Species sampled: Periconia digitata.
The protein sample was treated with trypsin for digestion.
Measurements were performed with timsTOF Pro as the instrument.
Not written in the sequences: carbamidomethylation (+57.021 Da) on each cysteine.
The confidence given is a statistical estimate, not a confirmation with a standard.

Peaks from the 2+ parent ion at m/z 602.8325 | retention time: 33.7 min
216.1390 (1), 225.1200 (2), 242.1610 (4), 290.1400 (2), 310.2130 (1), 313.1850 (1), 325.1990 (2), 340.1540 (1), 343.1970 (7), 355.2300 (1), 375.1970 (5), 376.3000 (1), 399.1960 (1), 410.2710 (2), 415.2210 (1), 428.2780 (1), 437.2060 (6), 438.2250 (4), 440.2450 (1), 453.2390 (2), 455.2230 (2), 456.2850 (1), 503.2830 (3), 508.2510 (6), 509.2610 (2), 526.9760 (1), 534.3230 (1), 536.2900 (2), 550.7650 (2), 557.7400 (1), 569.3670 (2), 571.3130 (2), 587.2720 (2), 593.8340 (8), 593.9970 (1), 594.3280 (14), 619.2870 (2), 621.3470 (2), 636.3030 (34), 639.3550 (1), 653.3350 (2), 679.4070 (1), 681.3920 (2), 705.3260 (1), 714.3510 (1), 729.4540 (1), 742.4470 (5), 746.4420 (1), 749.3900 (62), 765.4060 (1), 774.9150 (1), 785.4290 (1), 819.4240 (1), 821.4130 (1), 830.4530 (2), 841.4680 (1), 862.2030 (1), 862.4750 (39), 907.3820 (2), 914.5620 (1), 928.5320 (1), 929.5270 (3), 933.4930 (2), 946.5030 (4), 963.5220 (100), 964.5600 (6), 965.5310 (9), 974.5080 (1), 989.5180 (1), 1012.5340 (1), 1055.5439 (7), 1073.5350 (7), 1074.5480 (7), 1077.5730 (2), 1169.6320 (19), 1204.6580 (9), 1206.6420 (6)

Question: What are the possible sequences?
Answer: LQTLLQAFDR (almost certain)

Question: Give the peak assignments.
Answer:
b2-NH3	225.1200
internal LQA	313.1850
b3	343.1970
internal LLQ	355.2300
y6^2	375.1970
y3	437.2060
b4	456.2850
y4	508.2510
b5	569.3670
precursor-H2O^2	593.8340
precursor-NH3^2	594.3280
y5-NH3	619.2870
y5	636.3030
b6-H2O	679.4070
y6	749.3900
y7	862.4750
y8-NH3	946.5030
y8	963.5220
b9-H2O	1012.5340
y9-NH3	1074.5480
precursor	1204.6580

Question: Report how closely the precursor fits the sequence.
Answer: -8.9 ppm, based on a calculated m/z of 602.8379.

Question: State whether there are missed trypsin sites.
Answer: Zero missed sites.

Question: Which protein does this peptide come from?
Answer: Uncharacterized protein (PDIGIT_LOCUS13595, A0A9W4URB3), residues 69 to 78.